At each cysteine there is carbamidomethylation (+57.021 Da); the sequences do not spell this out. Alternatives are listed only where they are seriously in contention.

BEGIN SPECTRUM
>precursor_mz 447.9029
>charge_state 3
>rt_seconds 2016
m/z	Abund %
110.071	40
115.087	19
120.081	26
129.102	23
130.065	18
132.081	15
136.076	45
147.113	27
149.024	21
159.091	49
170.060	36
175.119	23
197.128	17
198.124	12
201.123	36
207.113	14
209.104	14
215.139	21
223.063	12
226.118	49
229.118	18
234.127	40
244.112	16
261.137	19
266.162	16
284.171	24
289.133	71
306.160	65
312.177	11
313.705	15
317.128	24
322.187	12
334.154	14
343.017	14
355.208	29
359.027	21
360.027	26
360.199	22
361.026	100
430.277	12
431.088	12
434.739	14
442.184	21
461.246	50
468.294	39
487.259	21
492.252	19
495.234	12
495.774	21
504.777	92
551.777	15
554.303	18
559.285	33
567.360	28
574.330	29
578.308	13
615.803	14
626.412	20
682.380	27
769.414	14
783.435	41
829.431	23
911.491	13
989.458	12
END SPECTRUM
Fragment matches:
147.113	y1
284.171	y2
355.208	y3
468.294	y4
567.360	y5
682.380	y6
783.435	y7
911.491	y8
504.777	y9(2+)
578.308	y10(2+)
334.154	b2
129.102	y1-H2O
266.162	y2-H2O
495.774	y9-H2O(2+)
306.160	a2
322.187	int(LAH)
110.071	imm H
120.081	imm F
159.091	imm W
ID: WFPQTDVLAHK
ID confidence: secure
Modifications: none
Chemical formula: C64H92N16O16
Monoisotopic mass: 1340.6877 Da
Precursor mass error: -0.6 ppm
Share of listed intensity explained: 35%
Bond coverage: 10 of 10
Protein: UDP-glucuronosyltransferase (NEZAVI_LOCUS904, A0A9P0GVK9)
Protein positions: 215-225
Precursor neutral mass: 1340.687 Da

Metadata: The sample is from Nezara viridula. The digestion used trypsin. Data were collected on Q Exactive Plus.